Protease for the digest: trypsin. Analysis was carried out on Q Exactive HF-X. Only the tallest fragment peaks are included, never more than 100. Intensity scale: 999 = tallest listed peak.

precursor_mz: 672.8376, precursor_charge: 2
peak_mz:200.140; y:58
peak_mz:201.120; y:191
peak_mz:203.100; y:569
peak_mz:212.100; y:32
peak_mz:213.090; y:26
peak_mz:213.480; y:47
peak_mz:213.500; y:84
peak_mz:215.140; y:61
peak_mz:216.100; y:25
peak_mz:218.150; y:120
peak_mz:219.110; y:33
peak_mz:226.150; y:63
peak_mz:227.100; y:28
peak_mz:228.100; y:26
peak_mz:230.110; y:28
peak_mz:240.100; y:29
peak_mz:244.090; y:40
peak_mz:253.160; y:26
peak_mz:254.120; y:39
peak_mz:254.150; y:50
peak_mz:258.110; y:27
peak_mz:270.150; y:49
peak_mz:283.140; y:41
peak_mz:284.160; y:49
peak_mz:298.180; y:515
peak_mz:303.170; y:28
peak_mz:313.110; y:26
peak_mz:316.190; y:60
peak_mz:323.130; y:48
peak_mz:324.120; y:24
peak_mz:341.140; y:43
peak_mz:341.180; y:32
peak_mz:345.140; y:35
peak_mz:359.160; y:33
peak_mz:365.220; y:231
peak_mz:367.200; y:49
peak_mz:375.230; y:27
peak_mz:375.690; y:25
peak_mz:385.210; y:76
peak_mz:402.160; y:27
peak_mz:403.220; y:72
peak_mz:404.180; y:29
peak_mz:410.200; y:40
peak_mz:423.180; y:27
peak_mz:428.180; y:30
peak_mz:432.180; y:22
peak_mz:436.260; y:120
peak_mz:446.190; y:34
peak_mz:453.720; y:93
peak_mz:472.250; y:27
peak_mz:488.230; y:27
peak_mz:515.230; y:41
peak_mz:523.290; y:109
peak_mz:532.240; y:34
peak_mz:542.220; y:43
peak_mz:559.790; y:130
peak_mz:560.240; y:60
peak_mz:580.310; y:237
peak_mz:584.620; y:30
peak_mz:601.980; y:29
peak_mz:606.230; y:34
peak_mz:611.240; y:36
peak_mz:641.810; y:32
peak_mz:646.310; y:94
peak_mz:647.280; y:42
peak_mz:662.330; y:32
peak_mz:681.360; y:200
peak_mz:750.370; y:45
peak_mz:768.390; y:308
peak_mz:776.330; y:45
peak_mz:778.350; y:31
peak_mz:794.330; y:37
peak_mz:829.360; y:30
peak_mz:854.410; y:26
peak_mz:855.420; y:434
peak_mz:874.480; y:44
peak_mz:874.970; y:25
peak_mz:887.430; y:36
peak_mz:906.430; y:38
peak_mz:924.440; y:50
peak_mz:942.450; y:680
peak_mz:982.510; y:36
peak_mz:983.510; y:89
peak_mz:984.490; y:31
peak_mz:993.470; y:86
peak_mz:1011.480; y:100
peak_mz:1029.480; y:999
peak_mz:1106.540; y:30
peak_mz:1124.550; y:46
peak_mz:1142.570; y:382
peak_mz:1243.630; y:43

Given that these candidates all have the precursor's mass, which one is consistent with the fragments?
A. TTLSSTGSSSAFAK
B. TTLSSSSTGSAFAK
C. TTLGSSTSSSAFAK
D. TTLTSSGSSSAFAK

TTLSSSSTGSAFAK (B). Tally of matched b and y ions: 12 for A, 16 for B, 9 for C and 9 for D.

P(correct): 0.99
Explained peaks: 218.150 (y2), 365.220 (y3), 436.260 (y4), 523.290 (y5), 580.310 (y6), 681.360 (y7), 341.180 (y7++), 768.390 (y8), 855.420 (y9), 942.450 (y10), 1029.480 (y11), 1142.570 (y12), 1243.630 (y13), 203.100 (b2), 316.190 (b3), 403.220 (b4), 200.140 (y2-H2O), 201.120 (y2-NH3), 750.370 (y8-H2O), 375.690 (y8-H2O++), 924.440 (y10-H2O), 1011.480 (y11-H2O), 1124.550 (y12-H2O), 298.180 (b3-H2O), 385.210 (b4-H2O), 646.310 (b7-H2O), 215.140 (internal TL), 216.100 (internal GSA)